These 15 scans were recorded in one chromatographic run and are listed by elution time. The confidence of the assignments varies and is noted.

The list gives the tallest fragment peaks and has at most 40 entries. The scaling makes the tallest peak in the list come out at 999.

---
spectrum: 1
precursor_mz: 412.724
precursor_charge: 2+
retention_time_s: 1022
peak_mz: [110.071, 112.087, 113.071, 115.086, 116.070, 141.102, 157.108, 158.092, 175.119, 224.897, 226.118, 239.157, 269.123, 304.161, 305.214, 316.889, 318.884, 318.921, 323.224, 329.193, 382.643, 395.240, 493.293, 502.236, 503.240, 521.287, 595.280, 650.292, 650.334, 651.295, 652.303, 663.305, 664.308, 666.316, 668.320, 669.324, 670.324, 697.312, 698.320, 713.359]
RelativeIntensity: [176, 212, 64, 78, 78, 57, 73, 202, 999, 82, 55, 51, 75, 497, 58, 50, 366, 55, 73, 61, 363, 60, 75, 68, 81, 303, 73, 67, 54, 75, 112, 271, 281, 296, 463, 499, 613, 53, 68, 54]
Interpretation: not identified

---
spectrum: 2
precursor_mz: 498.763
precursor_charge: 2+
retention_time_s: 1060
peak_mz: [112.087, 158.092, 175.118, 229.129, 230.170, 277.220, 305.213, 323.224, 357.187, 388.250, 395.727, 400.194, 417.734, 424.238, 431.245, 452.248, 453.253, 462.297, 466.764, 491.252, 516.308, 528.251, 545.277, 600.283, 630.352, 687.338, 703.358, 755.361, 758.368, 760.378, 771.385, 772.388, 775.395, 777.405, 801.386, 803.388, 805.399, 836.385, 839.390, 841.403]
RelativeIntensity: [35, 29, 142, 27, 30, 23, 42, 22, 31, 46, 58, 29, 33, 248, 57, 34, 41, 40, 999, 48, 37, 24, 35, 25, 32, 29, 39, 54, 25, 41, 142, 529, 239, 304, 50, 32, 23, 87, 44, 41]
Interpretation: no confident match

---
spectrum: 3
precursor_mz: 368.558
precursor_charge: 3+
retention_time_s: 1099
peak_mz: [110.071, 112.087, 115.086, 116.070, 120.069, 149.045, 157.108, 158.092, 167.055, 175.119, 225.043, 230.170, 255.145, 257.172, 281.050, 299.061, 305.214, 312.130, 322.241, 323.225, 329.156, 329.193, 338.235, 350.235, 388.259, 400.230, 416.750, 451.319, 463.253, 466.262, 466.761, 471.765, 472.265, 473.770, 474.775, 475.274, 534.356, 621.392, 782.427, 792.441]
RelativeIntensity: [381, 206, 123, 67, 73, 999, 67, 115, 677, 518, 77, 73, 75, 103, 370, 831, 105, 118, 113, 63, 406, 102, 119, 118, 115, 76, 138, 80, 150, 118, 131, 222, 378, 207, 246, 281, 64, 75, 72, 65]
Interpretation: [TMTpro]-AATRAGPR (moderate)
Assigned peaks:
y1: 175.119
imm(R-NH3): 112.087
b6^2: 416.750
y1-NH3: 158.092
cleaved tag: 305.214
y3: 329.193
y4: 400.230
y2-NH3: 255.145
y1-H2O: 157.108

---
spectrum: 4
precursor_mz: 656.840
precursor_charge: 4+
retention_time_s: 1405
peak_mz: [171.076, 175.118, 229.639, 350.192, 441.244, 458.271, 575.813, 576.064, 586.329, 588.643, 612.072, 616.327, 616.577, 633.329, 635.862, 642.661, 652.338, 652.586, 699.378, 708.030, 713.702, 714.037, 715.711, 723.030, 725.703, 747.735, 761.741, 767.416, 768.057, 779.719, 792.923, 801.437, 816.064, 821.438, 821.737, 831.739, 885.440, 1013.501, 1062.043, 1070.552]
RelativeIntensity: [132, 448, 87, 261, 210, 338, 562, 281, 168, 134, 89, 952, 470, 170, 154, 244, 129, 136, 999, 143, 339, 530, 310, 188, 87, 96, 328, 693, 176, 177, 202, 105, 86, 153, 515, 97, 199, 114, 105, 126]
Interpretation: not identified

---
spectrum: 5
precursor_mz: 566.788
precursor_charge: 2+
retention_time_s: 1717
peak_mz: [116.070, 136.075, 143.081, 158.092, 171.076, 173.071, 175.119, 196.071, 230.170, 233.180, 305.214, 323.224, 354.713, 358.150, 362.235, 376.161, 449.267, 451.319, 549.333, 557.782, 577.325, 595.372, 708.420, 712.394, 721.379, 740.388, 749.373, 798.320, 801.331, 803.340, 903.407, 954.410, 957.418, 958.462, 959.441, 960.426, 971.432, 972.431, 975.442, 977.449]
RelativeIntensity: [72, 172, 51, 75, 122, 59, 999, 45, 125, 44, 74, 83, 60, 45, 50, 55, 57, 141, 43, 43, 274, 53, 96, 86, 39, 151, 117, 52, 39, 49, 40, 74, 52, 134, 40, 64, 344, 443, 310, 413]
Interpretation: no peptide assigned

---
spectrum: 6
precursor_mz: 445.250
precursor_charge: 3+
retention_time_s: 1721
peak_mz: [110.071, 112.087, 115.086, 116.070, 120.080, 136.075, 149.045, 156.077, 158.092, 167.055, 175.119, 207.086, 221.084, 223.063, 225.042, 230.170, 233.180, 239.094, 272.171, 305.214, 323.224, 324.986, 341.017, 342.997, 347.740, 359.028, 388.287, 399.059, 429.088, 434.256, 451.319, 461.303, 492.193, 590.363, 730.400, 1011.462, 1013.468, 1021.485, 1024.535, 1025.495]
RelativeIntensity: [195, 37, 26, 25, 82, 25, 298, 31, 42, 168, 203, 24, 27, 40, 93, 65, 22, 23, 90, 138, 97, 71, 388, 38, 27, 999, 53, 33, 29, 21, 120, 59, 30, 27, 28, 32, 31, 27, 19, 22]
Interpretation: unassigned

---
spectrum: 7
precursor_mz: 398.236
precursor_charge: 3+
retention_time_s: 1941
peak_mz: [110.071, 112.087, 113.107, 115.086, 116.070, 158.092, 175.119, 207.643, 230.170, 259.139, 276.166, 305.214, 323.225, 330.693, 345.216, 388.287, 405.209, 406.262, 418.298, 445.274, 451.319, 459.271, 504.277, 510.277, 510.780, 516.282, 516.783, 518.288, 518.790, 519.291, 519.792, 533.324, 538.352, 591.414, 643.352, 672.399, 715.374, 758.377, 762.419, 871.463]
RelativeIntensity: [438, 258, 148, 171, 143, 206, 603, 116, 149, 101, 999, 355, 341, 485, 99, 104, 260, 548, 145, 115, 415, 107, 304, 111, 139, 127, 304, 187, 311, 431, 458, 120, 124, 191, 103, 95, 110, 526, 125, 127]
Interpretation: [TMTpro]-IDRVETR (strong)
Theoretical neutral mass: 1191.6896 Da | Explained intensity: 47%
Assigned peaks:
y2: 276.166
y1: 175.119
y6-NH3: 758.377
y5^2: 330.693
cleaved tag: 305.214
y4: 504.277
y3: 405.209
imm(R-NH3): 112.087
y1-NH3: 158.092
b1: 418.298
b2: 533.324
b5^2: 459.271
y5-NH3: 643.352
y2-NH3: 259.139
b3^2: 345.216
b3-NH3: 672.399

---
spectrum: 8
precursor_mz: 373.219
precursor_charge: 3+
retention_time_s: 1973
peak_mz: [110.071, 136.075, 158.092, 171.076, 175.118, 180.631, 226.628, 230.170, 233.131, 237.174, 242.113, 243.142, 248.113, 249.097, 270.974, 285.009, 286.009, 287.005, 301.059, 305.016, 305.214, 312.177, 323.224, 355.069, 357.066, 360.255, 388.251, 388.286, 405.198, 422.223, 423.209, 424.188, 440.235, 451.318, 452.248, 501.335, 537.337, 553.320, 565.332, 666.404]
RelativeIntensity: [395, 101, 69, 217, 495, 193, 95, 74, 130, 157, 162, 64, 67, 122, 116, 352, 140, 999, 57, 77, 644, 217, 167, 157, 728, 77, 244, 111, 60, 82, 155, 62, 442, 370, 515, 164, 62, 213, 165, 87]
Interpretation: none found

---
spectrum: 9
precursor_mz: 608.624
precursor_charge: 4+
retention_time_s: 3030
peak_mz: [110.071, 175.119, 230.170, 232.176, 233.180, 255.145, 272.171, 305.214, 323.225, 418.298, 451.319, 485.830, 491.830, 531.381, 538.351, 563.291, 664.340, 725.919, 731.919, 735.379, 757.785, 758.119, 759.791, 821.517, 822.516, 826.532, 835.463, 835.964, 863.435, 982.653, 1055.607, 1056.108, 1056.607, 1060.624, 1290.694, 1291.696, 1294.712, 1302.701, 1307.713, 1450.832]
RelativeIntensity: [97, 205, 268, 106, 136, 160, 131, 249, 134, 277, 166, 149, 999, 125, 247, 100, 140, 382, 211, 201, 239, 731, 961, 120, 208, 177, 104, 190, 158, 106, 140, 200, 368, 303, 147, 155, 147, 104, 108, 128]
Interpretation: unidentified

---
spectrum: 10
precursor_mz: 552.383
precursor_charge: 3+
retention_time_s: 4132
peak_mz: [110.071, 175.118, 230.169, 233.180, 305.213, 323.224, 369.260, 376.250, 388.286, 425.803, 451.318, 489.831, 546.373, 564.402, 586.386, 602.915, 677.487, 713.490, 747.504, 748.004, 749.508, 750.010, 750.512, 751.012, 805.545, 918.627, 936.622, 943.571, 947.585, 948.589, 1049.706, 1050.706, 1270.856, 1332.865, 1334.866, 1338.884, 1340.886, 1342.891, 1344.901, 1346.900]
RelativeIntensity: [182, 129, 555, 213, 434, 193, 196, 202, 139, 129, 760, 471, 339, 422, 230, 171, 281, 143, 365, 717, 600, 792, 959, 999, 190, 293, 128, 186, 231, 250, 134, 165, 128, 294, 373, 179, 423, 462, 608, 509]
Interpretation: [TMTpro]-K[TMTpro]LAVAIK[TMTpro] (weak); alternatively [TMTpro]-ALK[TMTpro]GLLK[TMTpro] (very weak)
Assigned peaks, assuming the first:
y1: 451.318
cleaved tag: 305.213
y2: 564.402
b5^2: 546.373
y6: 918.627
b1^2: 369.260
y5: 805.545
b6^2: 602.915
b2^2: 425.803

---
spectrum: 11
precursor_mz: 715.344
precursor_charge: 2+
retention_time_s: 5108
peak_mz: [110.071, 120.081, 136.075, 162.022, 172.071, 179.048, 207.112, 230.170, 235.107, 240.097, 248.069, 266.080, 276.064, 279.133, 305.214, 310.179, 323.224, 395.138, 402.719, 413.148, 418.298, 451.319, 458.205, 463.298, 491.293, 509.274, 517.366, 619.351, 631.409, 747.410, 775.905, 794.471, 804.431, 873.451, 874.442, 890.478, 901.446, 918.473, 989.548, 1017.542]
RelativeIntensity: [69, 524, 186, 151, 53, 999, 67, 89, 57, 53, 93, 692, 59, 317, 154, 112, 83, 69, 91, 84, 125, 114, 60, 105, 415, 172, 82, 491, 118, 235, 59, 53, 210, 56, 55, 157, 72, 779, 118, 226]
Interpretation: not identified

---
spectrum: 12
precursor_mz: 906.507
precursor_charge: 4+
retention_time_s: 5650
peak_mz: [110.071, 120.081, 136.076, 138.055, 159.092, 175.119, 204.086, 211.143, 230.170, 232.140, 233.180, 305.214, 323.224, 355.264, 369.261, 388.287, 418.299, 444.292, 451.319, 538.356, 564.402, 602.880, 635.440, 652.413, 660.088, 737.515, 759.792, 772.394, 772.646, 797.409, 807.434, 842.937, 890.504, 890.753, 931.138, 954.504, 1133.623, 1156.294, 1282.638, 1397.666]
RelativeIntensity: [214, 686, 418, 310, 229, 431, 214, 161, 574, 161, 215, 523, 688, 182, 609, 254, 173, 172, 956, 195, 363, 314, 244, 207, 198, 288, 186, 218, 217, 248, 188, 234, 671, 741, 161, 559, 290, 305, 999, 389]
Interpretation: [TMTpro]-K[TMTpro]PIQEVLK[TMTpro]EM[Oxidation]TDGGVDFSFEVIGR (very strong)
Theoretical neutral mass: 3621.9898 Da | Explained intensity: 47%
Assigned peaks:
y12: 1282.638
imm(F): 120.081
b16^3: 890.504
b1^2: 369.261
y8: 954.504
cleaved tag: 305.214
y1: 175.119
y13: 1397.666
b5^2: 602.880
b1: 737.515
b6^2: 652.413
b9^3: 660.088
b4^2: 538.356
y7: 807.434
y4: 444.292
internal PI: 211.143
y2: 232.140

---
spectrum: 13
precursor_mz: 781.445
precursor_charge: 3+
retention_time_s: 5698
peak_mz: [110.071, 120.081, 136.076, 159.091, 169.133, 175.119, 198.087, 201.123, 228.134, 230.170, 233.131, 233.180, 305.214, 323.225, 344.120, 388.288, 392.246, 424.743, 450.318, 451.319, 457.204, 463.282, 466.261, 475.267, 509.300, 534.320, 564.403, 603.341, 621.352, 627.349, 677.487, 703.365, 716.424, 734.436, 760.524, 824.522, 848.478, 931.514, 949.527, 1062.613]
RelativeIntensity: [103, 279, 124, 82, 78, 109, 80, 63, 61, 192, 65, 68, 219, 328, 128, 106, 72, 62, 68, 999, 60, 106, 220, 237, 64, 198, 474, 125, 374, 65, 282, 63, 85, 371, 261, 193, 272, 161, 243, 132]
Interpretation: not identified

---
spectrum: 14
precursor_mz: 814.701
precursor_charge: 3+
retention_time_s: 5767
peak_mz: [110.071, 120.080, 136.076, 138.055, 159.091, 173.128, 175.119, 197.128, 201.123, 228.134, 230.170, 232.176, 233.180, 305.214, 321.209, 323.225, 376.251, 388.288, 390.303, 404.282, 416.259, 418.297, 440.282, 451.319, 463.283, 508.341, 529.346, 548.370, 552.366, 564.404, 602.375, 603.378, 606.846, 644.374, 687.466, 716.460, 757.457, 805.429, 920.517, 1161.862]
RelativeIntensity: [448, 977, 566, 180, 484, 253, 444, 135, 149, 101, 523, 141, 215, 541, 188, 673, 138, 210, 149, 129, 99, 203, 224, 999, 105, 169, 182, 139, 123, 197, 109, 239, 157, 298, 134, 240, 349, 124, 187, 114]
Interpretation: unknown

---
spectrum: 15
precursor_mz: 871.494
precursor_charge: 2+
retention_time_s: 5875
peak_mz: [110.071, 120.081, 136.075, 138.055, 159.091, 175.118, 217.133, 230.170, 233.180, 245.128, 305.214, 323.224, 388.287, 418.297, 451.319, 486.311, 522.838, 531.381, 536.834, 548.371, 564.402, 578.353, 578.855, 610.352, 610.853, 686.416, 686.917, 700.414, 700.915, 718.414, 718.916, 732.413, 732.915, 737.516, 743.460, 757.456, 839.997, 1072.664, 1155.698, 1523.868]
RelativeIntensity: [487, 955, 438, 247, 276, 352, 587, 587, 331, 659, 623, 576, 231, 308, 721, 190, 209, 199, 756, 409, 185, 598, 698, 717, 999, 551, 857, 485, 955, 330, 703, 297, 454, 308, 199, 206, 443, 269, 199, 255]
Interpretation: unidentified

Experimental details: Organism(s): Homo sapiens. Digestion protease: trypsin. Data were collected with HCD fragmentation on Orbitrap Exploris 480.